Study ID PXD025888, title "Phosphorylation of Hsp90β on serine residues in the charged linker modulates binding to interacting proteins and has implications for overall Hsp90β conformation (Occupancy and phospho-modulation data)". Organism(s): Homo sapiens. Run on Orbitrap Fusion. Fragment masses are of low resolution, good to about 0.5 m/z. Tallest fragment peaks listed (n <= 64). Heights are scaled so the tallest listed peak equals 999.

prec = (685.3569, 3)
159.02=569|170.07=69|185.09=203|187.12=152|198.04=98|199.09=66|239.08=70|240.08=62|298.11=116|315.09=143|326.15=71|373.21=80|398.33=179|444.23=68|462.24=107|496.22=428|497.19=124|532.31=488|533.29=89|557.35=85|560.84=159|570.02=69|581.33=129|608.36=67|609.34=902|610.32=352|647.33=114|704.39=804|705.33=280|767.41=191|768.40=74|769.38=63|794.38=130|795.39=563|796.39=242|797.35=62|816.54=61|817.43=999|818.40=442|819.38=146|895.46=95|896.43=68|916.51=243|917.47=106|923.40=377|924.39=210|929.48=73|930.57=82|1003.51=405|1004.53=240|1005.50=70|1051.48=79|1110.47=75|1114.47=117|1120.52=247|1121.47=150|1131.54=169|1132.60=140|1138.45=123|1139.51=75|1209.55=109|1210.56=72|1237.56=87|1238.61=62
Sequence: R[+10.0083]AEEIWQQSVIGDYLAR[+10.0083]
Match probability: 99%
Formula: C78[13C]12H140N18[15N]8O28
Calculated mass: 2053.0496 Da
Precursor mass error: -0.3 ppm
Matched intensity: 83%
Cleavages seen: 11 of 16
Protein match: Nucleolar transcription factor 1 (UBTF, P17480)
Residues: 487-503
Measured neutral mass: 2053.049 Da
Fragment annotation: {"y7": 817.43, "b5": 609.34, "y6": 704.39, "imm W": 159.02, "b6": 795.39, "y4": 532.31, "y7 M+1": 818.40, "b4": 496.22, "y9": 1003.51, "b7": 923.40, "b5 M+1": 610.32, "y6 M+1": 705.33, "b9-H2O": 1120.52, "y8": 916.51, "b6 M+1": 796.39, "y9 M+1": 1004.53, "b7 M+1": 924.39, "y1": 185.09, "a6": 767.41, "b6^2": 398.33, "y10": 1131.54, "b9-H2O^2": 560.84, "b9-H2O M+1": 1121.47, "y10 M+1": 1132.60, "a5": 581.33, "b4 M+1": 497.19, "b9": 1138.45, "y5": 647.33, "b7^2": 462.24, "y8 M+1": 917.47, "a7": 895.46, "y4 M+1": 533.29, "b10": 1237.56, "y10-H2O^2": 557.35, "b8": 1051.48, "b9 M+1": 1139.51, "y2-NH3": 239.08, "b9^2": 570.02, "b10 M+1": 1238.61}